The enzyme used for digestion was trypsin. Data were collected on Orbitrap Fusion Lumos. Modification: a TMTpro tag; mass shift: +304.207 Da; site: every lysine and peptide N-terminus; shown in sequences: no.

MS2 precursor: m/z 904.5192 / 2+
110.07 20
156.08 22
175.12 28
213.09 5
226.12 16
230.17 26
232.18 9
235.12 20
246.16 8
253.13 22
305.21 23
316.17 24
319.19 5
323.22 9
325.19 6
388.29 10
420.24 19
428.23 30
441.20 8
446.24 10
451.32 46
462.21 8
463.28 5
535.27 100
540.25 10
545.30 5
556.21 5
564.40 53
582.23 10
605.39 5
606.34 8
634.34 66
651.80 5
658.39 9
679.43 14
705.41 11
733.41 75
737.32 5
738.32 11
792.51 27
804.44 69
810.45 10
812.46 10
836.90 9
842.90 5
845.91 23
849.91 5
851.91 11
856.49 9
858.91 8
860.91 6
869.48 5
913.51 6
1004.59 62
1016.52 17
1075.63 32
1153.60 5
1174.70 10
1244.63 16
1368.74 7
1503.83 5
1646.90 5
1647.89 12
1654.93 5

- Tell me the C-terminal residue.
  The residue is lysine (K).

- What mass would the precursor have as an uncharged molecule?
  Subtract 1.00728 from the m/z and multiply the result by 2: 1807.024 Da.

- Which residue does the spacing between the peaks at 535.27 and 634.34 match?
  Subtraction gives 99.07, which matches the residue mass of valine (V) (99.07).

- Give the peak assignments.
  451.32 y1, 564.40 y2, 679.43 y3, 792.51 y4, 1004.59 y6, 1075.63 y7, 1174.70 y8, 420.24 b1, 535.27 b2, 634.34 b3, 733.41 b4, 804.44 b5, 1016.52 b7, 1244.63 b9, 606.34 a3, 705.41 a4, 213.09 PD internal, 441.20 PDLD internal, 305.21 intact tag

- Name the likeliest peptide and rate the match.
  DDVVAPDLDLK (confidence 0.99)

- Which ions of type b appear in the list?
  b1, b2, b3, b4, b5, b7 and b9.

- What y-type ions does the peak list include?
  y1, y2, y3, y4, y6, y7 and y8.

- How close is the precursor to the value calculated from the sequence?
  Against the calculated m/z of 904.5185, the error is +0.8 ppm.

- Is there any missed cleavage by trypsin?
  The peptide contains none.